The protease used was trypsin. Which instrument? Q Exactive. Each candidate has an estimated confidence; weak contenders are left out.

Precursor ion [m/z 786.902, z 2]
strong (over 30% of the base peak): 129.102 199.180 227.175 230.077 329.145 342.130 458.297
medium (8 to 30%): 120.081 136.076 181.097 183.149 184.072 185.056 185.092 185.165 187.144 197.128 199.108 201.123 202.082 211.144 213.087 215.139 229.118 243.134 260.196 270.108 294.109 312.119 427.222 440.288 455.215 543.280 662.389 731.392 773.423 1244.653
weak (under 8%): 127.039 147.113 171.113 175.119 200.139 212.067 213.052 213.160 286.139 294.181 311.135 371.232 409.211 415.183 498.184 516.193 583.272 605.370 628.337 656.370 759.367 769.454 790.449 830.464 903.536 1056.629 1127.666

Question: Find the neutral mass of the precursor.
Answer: From (m/z − 1.00728) × 2 we get 1571.789 Da.

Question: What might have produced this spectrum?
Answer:
1) NDVPDEIQGFPTIK (99%)

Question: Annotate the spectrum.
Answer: b2 = 230.077, y4 = 458.297, y1-18 = 129.102, internal PDE = 342.130, b3 = 329.145, a2 = 202.082, y11 = 1244.653, y6 = 662.389, immonium F = 120.081, internal PDEI = 455.215, b3-17 = 312.119, y4-18 = 440.288, y7-17 = 773.423, y2 = 260.196, b3-18 = 311.135, y7 = 790.449, b2-17 = 213.052, y1 = 147.113, b2-18 = 212.067, internal PDEIQ = 583.272, y5 = 605.370, y8 = 903.536

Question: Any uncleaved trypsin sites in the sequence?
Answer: It has none.